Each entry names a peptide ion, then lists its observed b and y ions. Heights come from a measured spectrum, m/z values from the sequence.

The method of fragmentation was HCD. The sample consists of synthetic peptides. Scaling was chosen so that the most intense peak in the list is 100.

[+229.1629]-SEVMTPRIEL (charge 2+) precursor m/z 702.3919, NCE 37
132.102 6 y1
261.145 5 y2
317.202 29 b1
374.229 4 y3
430.239 2 y7(2+)
446.245 69 b2
515.781 77 b7(2+)
530.330 4 y4
545.313 64 b3
572.323 10 b8(2+)
627.382 39 y5
636.845 56 b9(2+)
676.354 75 b4
728.430 13 y6
777.401 100 b5
859.471 20 y7
958.539 33 y8
1087.582 20 y9

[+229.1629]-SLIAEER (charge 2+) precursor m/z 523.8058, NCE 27
175.119 32 y1
304.162 100 y2
317.202 7 b1
430.286 5 b2
504.241 3 y4
543.370 14 b3
614.407 13 b4
617.325 4 y5
730.409 5 y6
743.450 79 b5
872.493 22 b6

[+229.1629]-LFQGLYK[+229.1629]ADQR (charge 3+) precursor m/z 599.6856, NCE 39
175.119 12 y1
303.178 100 y2
343.254 14 b1
489.242 1 y4
490.323 6 b2
618.381 4 b3
654.908 4 b7(2+)
675.403 7 b4
690.426 1 b8(2+)
727.901 3 y10(2+)
747.940 20 b9(2+)
788.487 3 b5
811.969 2 b10(2+)
951.550 1 b6

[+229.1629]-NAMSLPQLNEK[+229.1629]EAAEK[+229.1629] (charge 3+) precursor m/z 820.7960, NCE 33
344.213 37 b1
376.276 44 y1
415.250 39 b2
505.318 20 y2
546.291 37 b3
567.350 41 y6(2+)
631.871 17 y7(2+)
633.323 54 b4
647.393 27 y4
688.893 17 y8(2+)
745.435 17 y9(2+)
746.407 78 b5
776.435 22 y5
809.464 7 y10(2+)
842.976 20 b11(2+)
857.991 100 y11(2+)
907.498 20 b12(2+)
914.533 12 y12(2+)
943.016 7 b13(2+)
958.049 17 y13(2+)
971.518 7 b7
978.535 10 b14(2+)
1023.569 15 y14(2+)
1043.056 10 b15(2+)
1059.088 12 y15(2+)
1084.602 5 b8
1133.693 5 y6
1327.688 2 b10
1376.779 2 y8

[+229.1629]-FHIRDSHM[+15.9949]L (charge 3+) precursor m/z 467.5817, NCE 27
132.102 1 y1
279.137 15 y2
392.245 2 b4(2+)
449.758 12 b5(2+)
493.274 5 b6(2+)
503.228 2 y4
514.298 2 b2
561.804 100 b7(2+)
635.322 5 b8(2+)

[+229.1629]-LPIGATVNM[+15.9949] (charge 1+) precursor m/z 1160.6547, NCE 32
166.053 1 y1
280.096 14 y2
343.254 100 b1
379.165 2 y3
440.307 14 b2
480.212 3 y4
553.391 46 b3
610.413 30 b4
681.450 47 b5
721.355 1 y7
782.497 61 b6
818.408 33 y8
881.566 42 b7
995.609 33 b8